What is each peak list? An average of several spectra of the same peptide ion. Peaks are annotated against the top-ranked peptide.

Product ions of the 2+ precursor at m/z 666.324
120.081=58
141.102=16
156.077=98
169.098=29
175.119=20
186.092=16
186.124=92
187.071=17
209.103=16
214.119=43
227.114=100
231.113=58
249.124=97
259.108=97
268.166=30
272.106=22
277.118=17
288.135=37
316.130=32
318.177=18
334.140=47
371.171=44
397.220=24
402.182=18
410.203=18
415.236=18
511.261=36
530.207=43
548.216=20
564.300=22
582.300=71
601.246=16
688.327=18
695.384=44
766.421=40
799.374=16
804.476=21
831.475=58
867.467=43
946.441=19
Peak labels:
* 227.11 = y2
* 156.08 = y1
* 259.11 = b2-H2O
* 249.12 = a2
* 582.30 = y6
* 120.08 = immonium F
* 334.14 = b3
* 695.38 = y7
* 867.47 = y9
* 766.42 = y8
* 511.26 = y5
* 316.13 = b3-H2O
* 397.22 = y4
* 548.22 = b5-H2O
* 277.12 = b2
* 209.10 = y2-H2O
Suggested sequence: EFGMTAIANGIAH
Confidence in the match: 99%
Modifications: none
Taxon: Escherichia coli
Stretches of unproven order: E1-F2, G10-I11

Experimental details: Sample: Escherichia coli. Peptide fragmentation: HCD.